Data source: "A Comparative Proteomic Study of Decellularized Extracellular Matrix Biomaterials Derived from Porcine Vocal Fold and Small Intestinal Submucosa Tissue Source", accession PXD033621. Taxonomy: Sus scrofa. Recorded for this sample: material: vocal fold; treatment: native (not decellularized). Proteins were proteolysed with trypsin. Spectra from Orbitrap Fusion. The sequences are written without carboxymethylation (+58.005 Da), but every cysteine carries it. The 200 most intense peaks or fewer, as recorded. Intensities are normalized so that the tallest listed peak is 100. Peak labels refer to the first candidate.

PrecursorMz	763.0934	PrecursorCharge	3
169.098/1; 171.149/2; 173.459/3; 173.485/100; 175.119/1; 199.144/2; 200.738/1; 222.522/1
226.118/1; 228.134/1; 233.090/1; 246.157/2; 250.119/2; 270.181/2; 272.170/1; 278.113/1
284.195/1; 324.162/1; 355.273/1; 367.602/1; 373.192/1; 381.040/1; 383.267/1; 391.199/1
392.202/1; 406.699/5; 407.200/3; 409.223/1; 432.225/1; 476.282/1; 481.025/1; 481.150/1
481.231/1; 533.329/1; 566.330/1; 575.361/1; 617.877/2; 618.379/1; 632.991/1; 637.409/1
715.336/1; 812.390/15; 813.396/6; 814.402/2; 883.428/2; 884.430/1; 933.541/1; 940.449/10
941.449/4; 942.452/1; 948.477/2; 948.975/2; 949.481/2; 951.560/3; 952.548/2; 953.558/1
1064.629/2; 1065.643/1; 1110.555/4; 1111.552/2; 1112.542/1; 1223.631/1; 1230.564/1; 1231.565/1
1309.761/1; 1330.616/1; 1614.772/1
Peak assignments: a(2) at 171.149, y(1) at 175.119, b(2) at 199.144, internal GAP at 226.118, internal GLG at 228.134, y(2) at 246.157, b(3) at 270.181, internal VAL at 284.195, a(4) at 355.273, b(4) at 383.267, y(8)++ at 406.699, y(8)++ M+1 at 407.200, y(4) at 432.225, y(7) at 715.336, y(8) at 812.390, y(8) M+1 at 813.396, y(8) M+2 at 814.402, y(9) at 883.428, y(9) M+1 at 884.430, b(10)-H2O at 933.541, y(10) at 940.449, y(10) M+1 at 941.449, y(10) M+2 at 942.452, b(10) at 951.560, b(11) at 1064.629, y(12) at 1110.555, y(12) M+1 at 1111.552, y(13) at 1223.631
Interpretation: VVALSEPALALLGLGAPPADADAR (confidence 0.90)
Cleavages seen: 13 of 23
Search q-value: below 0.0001
Residues whose order the peaks leave open: S5-A10, G13-L14, P18-D20, A21-D22